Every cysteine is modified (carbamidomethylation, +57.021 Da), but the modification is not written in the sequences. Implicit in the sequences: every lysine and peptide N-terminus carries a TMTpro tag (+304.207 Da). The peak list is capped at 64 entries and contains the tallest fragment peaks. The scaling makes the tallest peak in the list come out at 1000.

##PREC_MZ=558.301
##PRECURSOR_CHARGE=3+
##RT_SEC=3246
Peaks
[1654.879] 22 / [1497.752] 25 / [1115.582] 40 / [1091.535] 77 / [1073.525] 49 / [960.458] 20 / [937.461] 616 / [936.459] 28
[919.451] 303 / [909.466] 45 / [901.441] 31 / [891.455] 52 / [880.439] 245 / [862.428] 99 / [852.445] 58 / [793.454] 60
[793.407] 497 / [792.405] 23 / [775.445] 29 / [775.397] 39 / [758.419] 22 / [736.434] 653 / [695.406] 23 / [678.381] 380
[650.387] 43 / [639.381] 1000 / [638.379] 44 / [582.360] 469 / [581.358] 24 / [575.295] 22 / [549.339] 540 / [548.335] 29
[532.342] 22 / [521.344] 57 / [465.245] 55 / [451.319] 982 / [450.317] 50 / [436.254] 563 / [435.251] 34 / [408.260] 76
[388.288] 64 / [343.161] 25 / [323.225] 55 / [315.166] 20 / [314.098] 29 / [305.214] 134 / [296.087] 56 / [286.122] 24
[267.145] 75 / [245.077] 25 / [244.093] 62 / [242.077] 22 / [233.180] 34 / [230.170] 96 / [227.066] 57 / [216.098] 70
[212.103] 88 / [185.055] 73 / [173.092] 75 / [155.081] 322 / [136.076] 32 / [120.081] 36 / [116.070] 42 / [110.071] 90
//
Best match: MIEDSGPGMK, 0.99
Mods: only the fixed ones | Calculated mass: 1671.8821 Da | Bond coverage: 9 of 9 | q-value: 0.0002 | Stretches of unproven order: none
What each peak is:
155.081  int(GP)
212.103  int(GPG)
227.066  int(ED-H2O)
245.077  int(ED)
286.122  int(PGM)
305.214  tag ion
408.260  a1
436.254  b1
451.319  y1
521.344  a2
549.339  b2
582.360  y2
639.381  y3
650.387  a3
678.381  b3
736.434  y4
775.397  b4-H2O
793.407  b4
793.454  y5
852.445  a5
862.428  b5-H2O
880.439  b5
909.466  a6
919.451  b6-H2O
937.461  b6
1073.525  b8-H2O
1091.535  b8

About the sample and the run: Taxon: Rattus norvegicus. Experimental condition: material: hippocampus; time: young adult (8 weeks old at start); tmt mix: ethanol gavage and water gavage rats; fraction: 24. Proteolysis was carried out with trypsin. Instrument | Q Exactive HF.